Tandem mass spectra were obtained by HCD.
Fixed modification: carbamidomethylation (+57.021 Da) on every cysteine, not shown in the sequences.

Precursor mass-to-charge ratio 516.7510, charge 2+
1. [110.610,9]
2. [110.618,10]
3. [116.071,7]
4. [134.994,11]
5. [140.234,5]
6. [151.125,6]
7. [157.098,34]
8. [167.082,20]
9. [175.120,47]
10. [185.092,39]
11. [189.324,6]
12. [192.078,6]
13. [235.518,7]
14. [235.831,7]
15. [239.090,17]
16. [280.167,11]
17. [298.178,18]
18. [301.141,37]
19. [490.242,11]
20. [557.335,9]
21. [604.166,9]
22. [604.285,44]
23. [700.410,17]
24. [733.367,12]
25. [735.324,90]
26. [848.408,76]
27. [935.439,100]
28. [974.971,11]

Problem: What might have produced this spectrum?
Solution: PSIMNWER
Certainty: 0.99
Next best: -

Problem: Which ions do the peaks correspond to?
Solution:
a2: 157.098
b2-H2O: 167.082
y1: 175.120
b2: 185.092
b3-H2O: 280.167
b3: 298.178
y3: 490.242
y4: 604.285
y5: 735.324
y6: 848.408
y7: 935.439

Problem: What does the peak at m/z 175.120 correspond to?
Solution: m/z 175.120: y1, the last residue (R), charge 1+.

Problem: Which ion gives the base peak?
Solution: It is y7 at m/z 935.439: the last 7 residues (SIMNWER), charge 1+.

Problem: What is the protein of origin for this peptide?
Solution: E3 ubiquitin-protein ligase DZIP3 (DZIP3, Q86Y13), residues 1029 to 1036.

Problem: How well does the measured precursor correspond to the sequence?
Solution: The theoretical m/z is 516.7502, which gives an error of +1.5 ppm.